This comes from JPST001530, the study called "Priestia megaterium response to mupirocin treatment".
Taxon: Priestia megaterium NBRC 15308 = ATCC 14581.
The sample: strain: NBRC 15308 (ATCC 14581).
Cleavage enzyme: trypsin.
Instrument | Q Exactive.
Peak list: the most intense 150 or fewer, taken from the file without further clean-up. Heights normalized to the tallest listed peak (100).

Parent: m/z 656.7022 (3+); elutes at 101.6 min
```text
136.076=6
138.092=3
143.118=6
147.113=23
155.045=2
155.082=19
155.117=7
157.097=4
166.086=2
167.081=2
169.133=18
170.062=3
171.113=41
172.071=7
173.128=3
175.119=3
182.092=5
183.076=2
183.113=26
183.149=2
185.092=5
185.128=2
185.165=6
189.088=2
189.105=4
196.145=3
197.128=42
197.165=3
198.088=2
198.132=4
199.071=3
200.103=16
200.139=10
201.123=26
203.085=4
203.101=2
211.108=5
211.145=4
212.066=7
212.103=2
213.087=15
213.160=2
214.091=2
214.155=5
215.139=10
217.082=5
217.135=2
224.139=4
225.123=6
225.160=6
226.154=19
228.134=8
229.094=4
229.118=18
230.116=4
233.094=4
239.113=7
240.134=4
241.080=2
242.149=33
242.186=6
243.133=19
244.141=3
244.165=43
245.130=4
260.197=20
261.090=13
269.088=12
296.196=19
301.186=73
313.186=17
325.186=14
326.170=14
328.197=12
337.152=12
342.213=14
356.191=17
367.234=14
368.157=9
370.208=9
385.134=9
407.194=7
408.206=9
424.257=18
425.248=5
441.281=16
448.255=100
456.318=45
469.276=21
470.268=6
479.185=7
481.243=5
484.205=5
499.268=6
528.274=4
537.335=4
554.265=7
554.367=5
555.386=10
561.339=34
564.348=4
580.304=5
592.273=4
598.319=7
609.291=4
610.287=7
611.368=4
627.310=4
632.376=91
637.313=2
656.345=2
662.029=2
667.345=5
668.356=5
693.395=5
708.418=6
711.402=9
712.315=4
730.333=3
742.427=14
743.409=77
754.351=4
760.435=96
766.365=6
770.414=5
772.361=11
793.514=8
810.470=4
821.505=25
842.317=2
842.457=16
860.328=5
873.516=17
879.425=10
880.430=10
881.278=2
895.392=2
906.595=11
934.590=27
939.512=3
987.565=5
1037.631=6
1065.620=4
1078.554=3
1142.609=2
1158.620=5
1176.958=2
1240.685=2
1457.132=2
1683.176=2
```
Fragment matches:
147.11,y1 +K
244.17,y2 +P
301.19,y3 +G
448.26,y4 +F
561.34,y5 +I
632.38,y6 +A
760.44,y7 +Q
873.52,y8 +I
987.57,y9 +N
1158.62,y11 +GN
171.11,b2 +LG
242.15,b3 +A
313.19,b4 +A
370.21,b5 +G
469.28,b6 +V
711.40,b8 +LE
810.47,b9 +V
226.15,y2-H2O
743.41,y7-NH3
224.14,b3-H2O
564.35,b7-H2O
693.40,b8-H2O
1078.55,b12-NH3
143.12,a2
214.16,a3
342.21,a5
441.28,a6
155.08,int(GP)
157.10,int(GV)
172.07,int(GN)
185.13,int(AI)
185.17,int(VL-CO)
200.10,int(QA)
200.14,int(NI-CO)
201.12,int(EV-CO)
211.11,int(EV-H2O)
213.16,int(VL)
215.14,int(LE-CO)
225.12,int(LE-H2O)
228.13,int(NI)
229.09,int(NN)
229.12,int(EV)
243.13,int(LE)
356.19,int(NIQ)
Suggested sequence: LGAAGVLEVGNNIQAIFGPK (confidence 99%)
Elemental formula: C89H146N24O26; Theoretical neutral mass: 1967.0840 Da; Bonds covered: 16 of 19; Species: Priestia megaterium; Neutral mass: 1967.085 Da
Probably mixed in: THDLFTGVCLPDLFMEK (3+), giving b2 239.11, y3 407.19, y4 554.27, y5 667.35, b7 772.36, y7 879.43